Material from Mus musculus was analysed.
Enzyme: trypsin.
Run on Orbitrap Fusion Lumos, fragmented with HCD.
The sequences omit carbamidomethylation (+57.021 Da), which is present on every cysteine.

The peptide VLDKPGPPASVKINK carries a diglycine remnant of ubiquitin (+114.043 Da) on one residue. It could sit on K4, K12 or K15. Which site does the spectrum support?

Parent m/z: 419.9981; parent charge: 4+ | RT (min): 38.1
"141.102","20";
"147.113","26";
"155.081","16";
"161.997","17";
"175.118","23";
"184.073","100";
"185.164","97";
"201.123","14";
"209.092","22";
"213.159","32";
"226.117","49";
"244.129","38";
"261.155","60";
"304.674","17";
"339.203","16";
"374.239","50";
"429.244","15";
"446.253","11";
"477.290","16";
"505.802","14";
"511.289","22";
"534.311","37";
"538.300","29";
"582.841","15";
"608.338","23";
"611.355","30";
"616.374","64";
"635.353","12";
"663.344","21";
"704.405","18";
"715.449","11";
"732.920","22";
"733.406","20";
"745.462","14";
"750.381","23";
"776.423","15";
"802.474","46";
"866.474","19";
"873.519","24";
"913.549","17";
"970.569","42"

K12 is the site: VLDKPGPPASVK(gg)INK. Judged by y1 at 147.113 and y3 at 374.239, the fit is to K12 and not to K15. K12 accounts for y4 at 616.374, y6 at 802.474 and y8 at 970.569, which K4 cannot do.

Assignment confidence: confident
Peak assignments:
147.113	y1
261.155	y2
374.239	y3
616.374	y4
715.449	y5
802.474	y6
873.519	y7
970.569	y8
534.311	y9++
611.355	y11++
732.920	y13++
213.159	b2
244.129	y2-NH3
429.244	b9-H2O++
185.164	a2
155.081	int PG